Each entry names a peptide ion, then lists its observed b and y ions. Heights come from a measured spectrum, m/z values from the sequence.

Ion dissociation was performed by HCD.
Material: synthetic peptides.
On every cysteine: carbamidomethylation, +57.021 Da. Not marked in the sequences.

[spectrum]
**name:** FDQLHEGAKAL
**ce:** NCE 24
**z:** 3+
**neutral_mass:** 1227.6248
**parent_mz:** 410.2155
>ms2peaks
(132.102, 0.06) y1
(203.139, 0.09) y2
(263.103, 0.12) b2
(321.156, 0.03) b5++
(331.234, 0.03) y3
(363.201, 0.09) y7++
(385.677, 0.01) b6++
(391.161, 0.04) b3
(419.743, 0.12) y8++
(459.293, 0.06) y5
(483.772, 0.21) y9++
(541.285, 1.00) y10++
(549.272, 0.02) b10++
(588.335, 0.06) y6
(725.394, 0.07) y7
(838.478, 0.02) y8

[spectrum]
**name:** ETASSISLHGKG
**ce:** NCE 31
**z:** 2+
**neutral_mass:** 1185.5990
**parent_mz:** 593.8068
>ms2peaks
(204.134, 0.09) y2
(231.098, 0.26) b2
(261.156, 0.40) y3
(302.135, 0.09) b3
(398.215, 0.61) y4
(399.727, 0.10) y8++
(478.762, 0.27) y10++
(511.299, 0.19) y5
(529.285, 0.13) y11++
(598.331, 1.00) y6
(711.415, 0.43) y7
(798.447, 0.62) y8
(885.479, 0.83) y9
(956.516, 0.78) y10

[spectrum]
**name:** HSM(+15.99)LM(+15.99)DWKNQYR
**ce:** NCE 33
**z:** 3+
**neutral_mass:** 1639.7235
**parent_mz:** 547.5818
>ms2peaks
(175.119, 0.13) y1
(225.098, 0.19) b2
(243.112, 0.02) b4++
(338.182, 0.08) y2
(354.693, 0.13) y5++
(372.134, 0.07) b3
(374.144, 0.01) b6++
(447.733, 0.49) y6++
(466.241, 0.15) y3
(485.218, 0.11) b4
(505.246, 0.18) y7++
(578.764, 0.04) y8++
(580.284, 1.00) y4
(632.253, 0.03) b5
(635.306, 0.03) y9++
(708.379, 0.40) y5
(708.824, 0.02) y10++
(747.280, 0.18) b6
(752.340, 0.07) y11++
(894.458, 0.11) y6
(933.359, 0.01) b7
(1009.485, 0.11) y7
(1156.520, 0.03) y8

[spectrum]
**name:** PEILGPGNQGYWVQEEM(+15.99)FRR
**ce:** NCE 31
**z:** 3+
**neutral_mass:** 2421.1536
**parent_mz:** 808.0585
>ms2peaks
(175.119, 0.06) y1
(227.103, 1.00) b2
(340.187, 0.63) b3
(453.271, 0.07) b4
(510.292, 0.03) b5
(758.854, 0.03) y11++
(822.883, 0.03) y12++
(879.904, 0.02) y13++
(908.415, 0.05) y14++
(956.942, 0.33) y15++
(985.452, 0.57) y16++
(1041.994, 0.30) y17++
(1098.536, 0.14) y18++
(1163.058, 0.04) y19++

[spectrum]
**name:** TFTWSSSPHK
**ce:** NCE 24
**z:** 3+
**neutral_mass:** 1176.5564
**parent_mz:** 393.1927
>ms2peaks
(147.113, 0.06) y1
(191.116, 0.04) y3++
(234.632, 0.02) y4++
(249.123, 0.28) b2
(278.148, 0.03) y5++
(284.172, 0.10) y2
(321.664, 0.03) y6++
(350.171, 0.03) b3
(381.224, 0.30) y3
(414.704, 0.16) y7++
(465.227, 0.36) y8++
(468.257, 0.10) y4
(538.762, 0.10) y9++
(555.289, 0.24) y5
(642.321, 1.00) y6
(828.400, 0.18) y7
(929.448, 0.02) y8

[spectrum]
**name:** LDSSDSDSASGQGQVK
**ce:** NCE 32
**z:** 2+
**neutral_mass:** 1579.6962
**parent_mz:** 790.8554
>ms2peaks
(147.113, 0.19) y1
(229.118, 0.74) b2
(246.181, 0.21) y2
(316.150, 0.22) b3
(374.240, 0.06) y3
(403.182, 0.03) b4
(431.261, 0.50) y4
(518.209, 0.14) b5
(532.254, 0.01) y11++
(559.320, 0.10) y5
(605.241, 0.06) b6
(616.341, 0.54) y6
(676.800, 0.03) y14++
(703.373, 1.00) y7
(720.268, 0.07) b7
(774.410, 0.60) y8
(807.300, 0.03) b8
(861.442, 0.83) y9
(878.337, 0.04) b9
(965.369, 0.02) b10
(976.469, 0.59) y10
(1063.501, 0.70) y11
(1150.449, 0.02) b12
(1178.528, 0.47) y12
(1265.560, 0.32) y13
(1352.592, 0.27) y14
(1467.619, 0.11) y15

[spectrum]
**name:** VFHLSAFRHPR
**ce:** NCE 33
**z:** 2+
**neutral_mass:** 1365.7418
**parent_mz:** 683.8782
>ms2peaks
(175.119, 0.43) y1
(247.144, 0.02) b2
(272.172, 0.47) y2
(384.203, 1.00) b3
(409.231, 0.38) y3
(435.738, 0.04) y7++
(479.767, 0.03) b8++
(492.280, 0.12) y8++
(497.287, 0.20) b4
(548.296, 0.06) b9++
(560.810, 0.59) y9++
(565.332, 0.04) y4
(584.319, 0.08) b5
(634.344, 0.24) y10++
(712.400, 0.06) y5
(783.437, 0.05) y6
(802.425, 0.04) b7
(870.469, 0.32) y7
(958.526, 0.26) b8
(983.553, 0.16) y8
(1095.585, 0.21) b9
(1192.637, 0.05) b10